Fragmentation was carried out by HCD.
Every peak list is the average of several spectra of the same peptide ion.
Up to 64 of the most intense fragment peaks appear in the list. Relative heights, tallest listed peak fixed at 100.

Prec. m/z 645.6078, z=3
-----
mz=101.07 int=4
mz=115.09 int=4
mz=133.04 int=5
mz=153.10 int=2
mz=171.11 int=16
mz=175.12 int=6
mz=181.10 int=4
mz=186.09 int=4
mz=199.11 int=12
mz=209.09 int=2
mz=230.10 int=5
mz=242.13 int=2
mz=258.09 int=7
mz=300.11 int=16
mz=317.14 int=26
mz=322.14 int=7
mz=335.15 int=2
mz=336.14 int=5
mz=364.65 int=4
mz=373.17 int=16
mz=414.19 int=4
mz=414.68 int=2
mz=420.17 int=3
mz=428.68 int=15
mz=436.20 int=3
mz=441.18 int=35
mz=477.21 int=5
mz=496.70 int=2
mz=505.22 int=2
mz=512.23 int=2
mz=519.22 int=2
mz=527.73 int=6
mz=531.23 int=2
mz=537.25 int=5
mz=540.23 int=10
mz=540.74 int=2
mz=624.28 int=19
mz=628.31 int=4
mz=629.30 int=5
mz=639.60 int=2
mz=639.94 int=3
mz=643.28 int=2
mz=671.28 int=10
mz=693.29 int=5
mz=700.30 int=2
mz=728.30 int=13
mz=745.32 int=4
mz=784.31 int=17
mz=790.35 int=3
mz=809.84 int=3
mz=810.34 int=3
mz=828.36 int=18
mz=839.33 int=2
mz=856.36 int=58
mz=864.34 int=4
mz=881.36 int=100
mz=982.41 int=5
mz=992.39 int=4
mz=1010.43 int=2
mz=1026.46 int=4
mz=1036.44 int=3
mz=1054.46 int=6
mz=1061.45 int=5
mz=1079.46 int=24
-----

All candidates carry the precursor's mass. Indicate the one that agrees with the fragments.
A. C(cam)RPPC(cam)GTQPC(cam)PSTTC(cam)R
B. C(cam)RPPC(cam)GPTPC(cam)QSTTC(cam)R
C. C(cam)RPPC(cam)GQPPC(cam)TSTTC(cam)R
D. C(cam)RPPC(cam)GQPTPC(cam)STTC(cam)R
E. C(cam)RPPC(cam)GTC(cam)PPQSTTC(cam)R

D, i.e. C(cam)RPPC(cam)GQPTPC(cam)STTC(cam)R.

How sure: confident, 99%
Explained peaks: 101.07 immonium Q; 133.04 a1; 171.11 PT-CO internal; 175.12 y1; 181.10 PT-H2O internal; 186.09 GQ internal; 199.11 PT internal; 230.10 PC(cam)-CO internal; 258.09 PC(cam) internal; 300.11 b2-NH3; 317.14 b2; 335.15 y2; 336.14 b5 2+; 364.65 b6 2+; 414.19 b3; 420.17 b7-NH3 2+; 428.68 b7 2+; 436.20 y3; 441.18 y7 2+; 477.21 b8 2+; 527.73 b9 2+; 531.23 y9-H2O 2+; 537.25 y4; 540.23 y14 3+; 624.28 y5; 639.60 precursor-H2O 3+; 639.94 precursor-NH3 3+; 643.28 a5; 671.28 b5; 700.30 a6; 728.30 b6; 784.31 y6; 809.84 y14 2+; 810.34 y14 2+ isotope; 828.36 a7; 839.33 b7-NH3; 856.36 b7; 864.34 y7-NH3; 881.36 y7; 982.41 y8; 1026.46 a9; 1036.44 b9-H2O; 1054.46 b9; 1061.45 y9-H2O; 1079.46 y9